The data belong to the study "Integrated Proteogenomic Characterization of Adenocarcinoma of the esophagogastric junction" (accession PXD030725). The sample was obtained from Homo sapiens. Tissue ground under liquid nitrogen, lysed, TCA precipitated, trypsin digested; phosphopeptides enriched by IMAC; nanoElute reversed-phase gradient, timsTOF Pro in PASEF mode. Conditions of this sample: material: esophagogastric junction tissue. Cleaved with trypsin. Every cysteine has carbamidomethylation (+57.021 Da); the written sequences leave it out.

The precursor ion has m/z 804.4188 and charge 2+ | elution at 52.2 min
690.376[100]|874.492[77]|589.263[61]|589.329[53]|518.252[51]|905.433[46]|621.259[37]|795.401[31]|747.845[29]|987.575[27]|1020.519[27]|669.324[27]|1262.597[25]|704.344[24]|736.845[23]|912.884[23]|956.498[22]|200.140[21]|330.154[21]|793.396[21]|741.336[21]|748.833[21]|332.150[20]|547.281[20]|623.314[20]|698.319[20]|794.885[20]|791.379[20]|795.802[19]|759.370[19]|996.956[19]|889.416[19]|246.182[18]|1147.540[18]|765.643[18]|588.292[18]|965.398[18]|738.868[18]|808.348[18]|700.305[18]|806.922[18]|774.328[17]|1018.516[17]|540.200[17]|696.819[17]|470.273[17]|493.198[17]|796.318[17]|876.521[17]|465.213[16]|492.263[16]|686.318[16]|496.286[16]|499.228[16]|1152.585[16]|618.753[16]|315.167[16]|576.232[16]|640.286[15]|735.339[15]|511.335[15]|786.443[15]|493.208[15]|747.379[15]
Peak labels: 690.38 is y6; 874.49 is y8; 589.33 is y5; 621.26 is b5; 987.58 is y9; 786.44 is y7-NH3; 493.21 is b4
Likeliest peptide: SQNYQIAITITEAR
Probability correct: 90%
Modified residues: none
Molecular formula: C69H114N20O24
Calculated mass: 1606.8315 Da
Precursor error: -5.2 ppm
Explained intensity: 21%
Bonds covered: 5 of 13
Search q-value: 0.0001
From protein: Fer-1-like protein 6 (FER1L6, Q2WGJ9)
Protein positions: 80-93
Taxon: Homo sapiens
Order taken from the database: S1-Y4, A7-I8, I10-R14
Another precursor seems to contribute: LTMNELNSVSDLDR [z=2] - 518.25 is y4; 589.26 is b5; 905.43 is y8; 1018.52 is y9